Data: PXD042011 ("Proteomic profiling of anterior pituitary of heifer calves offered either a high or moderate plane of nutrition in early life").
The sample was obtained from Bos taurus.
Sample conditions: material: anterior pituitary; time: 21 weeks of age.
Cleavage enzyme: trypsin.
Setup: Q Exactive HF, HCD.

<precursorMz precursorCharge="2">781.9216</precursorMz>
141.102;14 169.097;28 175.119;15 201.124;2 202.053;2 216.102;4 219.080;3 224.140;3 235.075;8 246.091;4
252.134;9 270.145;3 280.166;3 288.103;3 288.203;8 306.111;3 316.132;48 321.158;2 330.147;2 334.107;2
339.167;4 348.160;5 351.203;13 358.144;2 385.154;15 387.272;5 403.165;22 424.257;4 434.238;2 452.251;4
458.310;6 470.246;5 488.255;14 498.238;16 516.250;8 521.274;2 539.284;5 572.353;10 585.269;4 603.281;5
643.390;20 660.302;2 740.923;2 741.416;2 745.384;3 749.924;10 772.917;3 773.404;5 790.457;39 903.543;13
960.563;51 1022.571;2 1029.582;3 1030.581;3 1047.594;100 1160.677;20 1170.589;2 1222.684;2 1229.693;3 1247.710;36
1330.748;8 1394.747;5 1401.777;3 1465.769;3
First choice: PAM[Oxidation]SLSGLFANAVLR, probability 99%
Elemental formula: C69H115N19O20S
Error: -0.0 ppm
Matched intensity: 89%
Precursor neutral mass: 1561.829 Da
Order not shown by the fragments: P1-A2
Peak assignments:
* 175.119 = y1+ +R
* 288.203 = y2+ +L
* 387.272 = y3+ +V
* 458.310 = y4+ +A
* 572.353 = y5+ +N
* 643.390 = y6+ +A
* 790.457 = y7+ +F
* 903.543 = y8+ +L
* 960.563 = y9+ +G
* 1047.594 = y10+ +S
* 1160.677 = y11+ +L
* 1247.710 = y12+ +S
* 1394.747 = y13+ +M[Oxidation]
* 169.097 = b2+ +PA
* 316.132 = b3+ +M[Oxidation]
* 403.165 = b4+ +S
* 516.250 = b5+ +L
* 603.281 = b6+ +S
* 660.302 = b7+ +G
* 1029.582 = y10-H2O+
* 1229.693 = y12-H2O+
* 1330.748 = y13-CH4SO+
* 1401.777 = y14-CH4SO+
* 252.134 = b3-CH4SO+
* 339.167 = b4-CH4SO+
* 385.154 = b4-H2O+
* 452.251 = b5-CH4SO+
* 498.238 = b5-H2O+
* 539.284 = b6-CH4SO+
* 585.269 = b6-H2O+
* 141.102 = a2+
* 488.255 = a5+
* 749.924 = precursor-CH4SO++
* 772.917 = precursor-H2O++
* 773.404 = precursor-NH3++
* 201.124 = int(SL)
* 219.080 = int(AM[Oxidation])
* 235.075 = int(M[Oxidation]S)
* 288.103 = int(AM[Oxidation]S-H2O)
* 306.111 = int(AM[Oxidation]S)
* 330.147 = int(M[Oxidation]SL-H2O)
* 348.160 = int(M[Oxidation]SL)
* 1030.581 = y10-H2O+ iso1